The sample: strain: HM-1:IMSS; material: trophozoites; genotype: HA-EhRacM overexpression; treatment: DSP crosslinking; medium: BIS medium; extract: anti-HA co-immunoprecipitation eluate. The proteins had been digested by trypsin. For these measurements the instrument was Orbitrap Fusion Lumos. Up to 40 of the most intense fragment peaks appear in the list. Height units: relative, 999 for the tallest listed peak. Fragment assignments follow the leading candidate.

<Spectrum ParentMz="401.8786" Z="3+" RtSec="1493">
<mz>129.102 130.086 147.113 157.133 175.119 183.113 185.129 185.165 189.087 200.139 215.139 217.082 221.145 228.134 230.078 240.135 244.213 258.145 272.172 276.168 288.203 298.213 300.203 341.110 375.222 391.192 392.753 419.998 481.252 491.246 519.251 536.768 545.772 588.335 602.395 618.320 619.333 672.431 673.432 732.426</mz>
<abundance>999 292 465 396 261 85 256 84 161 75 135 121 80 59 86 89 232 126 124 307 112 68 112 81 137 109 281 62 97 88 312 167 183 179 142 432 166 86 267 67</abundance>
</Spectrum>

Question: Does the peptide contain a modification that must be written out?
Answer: None to report.

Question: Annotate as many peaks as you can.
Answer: y1 147.113 | y4 491.246 | y6 732.426 | y8²⁺ 481.252 | y9²⁺ 545.772 | y1-H2O 129.102 | y1-NH3 130.086 | y2-NH3 258.145 | y9-H2O²⁺ 536.768 | a2 215.139

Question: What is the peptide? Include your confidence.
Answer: LEDNLKDTQK [confident]

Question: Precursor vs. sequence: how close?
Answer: Computed m/z 401.8787, giving -0.3 ppm error.

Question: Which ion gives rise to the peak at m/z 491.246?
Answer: The ion y4 gives the peak at m/z 491.246; it corresponds to the last 4 residues (DTQK), charge 1+.

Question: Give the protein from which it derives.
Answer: Myosin heavy chain (EHI_110180, C4LU72), residues 1277 to 1286.